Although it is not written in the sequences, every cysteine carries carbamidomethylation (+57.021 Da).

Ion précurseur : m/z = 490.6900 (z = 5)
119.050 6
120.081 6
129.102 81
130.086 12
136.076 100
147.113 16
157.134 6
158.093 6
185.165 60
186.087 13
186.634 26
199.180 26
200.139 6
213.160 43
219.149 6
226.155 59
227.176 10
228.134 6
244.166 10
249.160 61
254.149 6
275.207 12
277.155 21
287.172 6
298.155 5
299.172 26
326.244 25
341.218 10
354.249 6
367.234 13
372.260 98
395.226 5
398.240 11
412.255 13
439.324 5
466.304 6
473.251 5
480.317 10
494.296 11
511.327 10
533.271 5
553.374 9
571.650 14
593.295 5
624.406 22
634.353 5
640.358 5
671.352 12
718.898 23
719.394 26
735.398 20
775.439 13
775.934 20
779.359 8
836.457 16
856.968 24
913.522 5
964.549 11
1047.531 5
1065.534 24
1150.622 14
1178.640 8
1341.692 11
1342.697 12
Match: LVLLNAIYLSAKWKTTFDPKK, 99%
Formula: C118H189N27O29
Error: -0.3 ppm
Explained intensity: 83%
Bonds covered: 16 of 20
From protein: Plasma protease C1 inhibitor (SERPING1, P05155)
Taxon: Homo sapiens
Precursor neutral mass: 2448.414 Da
Stretches of unproven order: L1-V2, S10-K12, F17-D18
Identified fragments:
* 120.08 = imm(F)
* 129.10 = y1-18
* 130.09 = y1-17
* 136.08 = imm(Y)
* 147.11 = y1
* 158.09 = internal-NA-28
* 185.17 = a2
* 186.09 = internal-NA
* 186.63 = y3^2
* 199.18 = internal-LL-28
* 200.14 = internal-AK
* 213.16 = b2
* 226.16 = internal-PK
* 227.18 = internal-LL
* 228.13 = internal-LN
* 249.16 = internal-IY-28
* 275.21 = y2
* 277.16 = internal-IY
* 287.17 = internal-SAK
* 299.17 = internal-LNA
* 326.24 = b3
* 341.22 = internal-LLN
* 354.25 = y3-18
* 372.26 = y3
* 412.26 = internal-LLNA
* 439.32 = b4
* 473.25 = internal-SAKW
* 553.37 = b5
* 571.65 = y14^3
* 624.41 = b6
* 634.35 = y5
* 718.90 = y12^2
* 719.39 = y12^2 iso1
* 735.40 = y6
* 775.44 = y13^2
* 775.93 = y13^2 iso1
* 836.46 = y7
* 856.97 = y14^2
* 913.52 = y15^2
* 964.55 = y8
* 1150.62 = y9

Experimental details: The biological material was derived from Homo sapiens. Proteins were subjected to digestion with trypsin. The fragmentation method was HCD.